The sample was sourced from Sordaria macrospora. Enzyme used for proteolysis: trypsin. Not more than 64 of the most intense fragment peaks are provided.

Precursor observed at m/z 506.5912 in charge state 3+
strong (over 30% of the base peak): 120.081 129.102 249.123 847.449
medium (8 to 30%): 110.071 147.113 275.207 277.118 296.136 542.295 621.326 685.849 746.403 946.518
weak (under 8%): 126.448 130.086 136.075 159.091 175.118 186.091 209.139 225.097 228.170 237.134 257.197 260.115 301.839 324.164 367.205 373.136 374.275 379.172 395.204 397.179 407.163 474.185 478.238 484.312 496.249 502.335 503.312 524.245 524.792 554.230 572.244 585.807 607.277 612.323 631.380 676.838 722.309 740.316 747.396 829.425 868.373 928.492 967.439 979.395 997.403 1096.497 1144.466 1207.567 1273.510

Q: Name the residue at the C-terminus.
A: That is lysine (K).

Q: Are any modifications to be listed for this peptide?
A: Yes. To be listed: deamidation on N8.

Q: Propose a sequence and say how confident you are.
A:
#1 FEASHVTN[+0.9840]EQVKK (0.98)

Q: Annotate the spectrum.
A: 110.071 = imm. H, 120.081 = imm. F, 129.102 = y1-H2O, 130.086 = y1-NH3, 147.113 = y1, 209.139 = internal HV-CO, 225.097 = internal SH, 228.170 = internal VK, 237.134 = internal HV, 249.123 = a2, 257.197 = y2-H2O, 275.207 = y2, 277.118 = b2, 296.136 = internal ASH, 324.164 = internal SHV, 373.136 = internal N[+0.9840]EQ, 374.275 = y3, 395.204 = internal ASHV, 474.185 = internal TN[+0.9840]EQ, 502.335 = y4, 542.295 = y9^2, 554.230 = b5-H2O, 572.244 = b5, 585.807 = y10^2, 612.323 = y11-H2O^2, 621.326 = y11^2, 631.380 = y5, 676.838 = y12-H2O^2, 685.849 = y12^2, 746.403 = y6, 847.449 = y7, 946.518 = y8

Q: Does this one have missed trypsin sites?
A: 1 found, after K12.

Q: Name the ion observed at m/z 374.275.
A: At m/z 374.275: y3, corresponding to the last 3 residues (VKK), charge 1+.

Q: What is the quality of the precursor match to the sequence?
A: The m/z calculates to 506.5913, so the error is -0.3 ppm.